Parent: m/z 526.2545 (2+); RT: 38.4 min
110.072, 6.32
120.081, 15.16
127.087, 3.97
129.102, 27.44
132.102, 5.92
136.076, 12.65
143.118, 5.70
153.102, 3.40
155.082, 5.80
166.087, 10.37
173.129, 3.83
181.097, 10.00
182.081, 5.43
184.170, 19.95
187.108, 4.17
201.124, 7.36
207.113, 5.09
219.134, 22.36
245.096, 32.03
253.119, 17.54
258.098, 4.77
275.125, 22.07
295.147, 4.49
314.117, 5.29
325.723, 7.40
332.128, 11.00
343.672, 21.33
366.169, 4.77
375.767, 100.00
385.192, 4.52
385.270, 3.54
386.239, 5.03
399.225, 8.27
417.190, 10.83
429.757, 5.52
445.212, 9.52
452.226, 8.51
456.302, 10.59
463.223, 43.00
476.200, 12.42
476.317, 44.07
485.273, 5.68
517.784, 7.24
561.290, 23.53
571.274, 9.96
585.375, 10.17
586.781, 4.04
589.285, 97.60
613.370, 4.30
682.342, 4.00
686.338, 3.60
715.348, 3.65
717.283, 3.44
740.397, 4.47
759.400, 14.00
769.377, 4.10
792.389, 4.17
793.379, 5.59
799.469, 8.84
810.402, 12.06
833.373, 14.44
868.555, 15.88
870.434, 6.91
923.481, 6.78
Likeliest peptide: HHSNIPM(ox)SL - very strong
Modifications: oxidation on M7; Chemical formula: C44H70N14O14S; Calculated mass: 1050.4917 Da; Error: +2.6 ppm; Explained intensity: 42%; Bond coverage: 6 of 8; Taxon: Homo sapiens; Measured neutral mass: 1050.494 Da; Order taken from the database: S3-N4
Peak annotations: y1 at 132.102, y2 at 219.134, y3 at 366.169, y4 at 463.223, b2 at 275.125, b4 at 476.200, b5 at 589.285, b5(2+) at 295.147, b6 at 686.338, b6(2+) at 343.672, b7 at 833.373, b7(2+) at 417.190, y2-H2O at 201.124, y4-CH4SO at 399.225, y4-H2O at 445.212, b5-H2O at 571.274, b7-CH4SO at 769.377, a5 at 561.290, int PM(ox)S-H2O at 314.117, int PM(ox)S at 332.128, int HSNI at 452.226, immonium H at 110.072

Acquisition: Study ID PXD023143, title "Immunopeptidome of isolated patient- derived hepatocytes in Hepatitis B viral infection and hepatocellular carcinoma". Organism: Homo sapiens. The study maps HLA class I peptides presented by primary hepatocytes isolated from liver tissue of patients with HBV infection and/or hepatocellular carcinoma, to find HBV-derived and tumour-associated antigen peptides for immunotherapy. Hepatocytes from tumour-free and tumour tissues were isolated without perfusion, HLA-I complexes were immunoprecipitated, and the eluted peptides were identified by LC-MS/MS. Recorded for this sample: extract: HLA-I bound peptides (immunoprecipitation). Digestion enzyme: none used. Note that the data were acquired on Orbitrap Fusion Lumos with HCD fragmentation.